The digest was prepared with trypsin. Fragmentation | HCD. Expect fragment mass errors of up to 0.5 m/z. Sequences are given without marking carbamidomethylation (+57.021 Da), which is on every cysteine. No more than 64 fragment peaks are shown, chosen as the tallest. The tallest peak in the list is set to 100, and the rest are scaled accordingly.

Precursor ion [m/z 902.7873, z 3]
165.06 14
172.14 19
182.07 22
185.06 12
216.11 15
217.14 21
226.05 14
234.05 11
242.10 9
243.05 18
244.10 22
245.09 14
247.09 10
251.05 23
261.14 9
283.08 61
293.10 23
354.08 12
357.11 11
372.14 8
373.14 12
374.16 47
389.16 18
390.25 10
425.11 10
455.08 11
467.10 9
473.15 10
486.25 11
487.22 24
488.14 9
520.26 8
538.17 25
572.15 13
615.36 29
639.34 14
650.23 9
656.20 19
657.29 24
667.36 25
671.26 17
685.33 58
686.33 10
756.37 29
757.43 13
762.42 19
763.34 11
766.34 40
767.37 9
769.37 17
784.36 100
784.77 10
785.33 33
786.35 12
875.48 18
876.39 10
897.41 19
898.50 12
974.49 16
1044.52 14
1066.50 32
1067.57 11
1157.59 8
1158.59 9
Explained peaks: b7+ (784.36), b6+ (685.33), y6+ (766.34), b10+ (1066.50), a7+ (756.37), b5+ (538.17), y5+ (667.36), a6+ (657.29), b2+ (251.05), y2-H2O+ (293.10), y1+ (182.07), b10+ 13C (1067.57), b4++ or b2-NH3+ (234.05), b6+ 13C (686.33), y3+ (425.11), y5-NH3+ (650.23), y6+ 13C (767.37), b5-H2O+ (520.26)
Likeliest peptide: LHTDAFVPGQPFELQFLVLENEY (99%)
Modifications: none; Bond coverage: 9 of 22; Peptide ends: one end was not made by the enzyme; Order not shown by the fragments: L1-H2, T3-A5, P8-Q10, P11-L17, L19-E20, N21-E22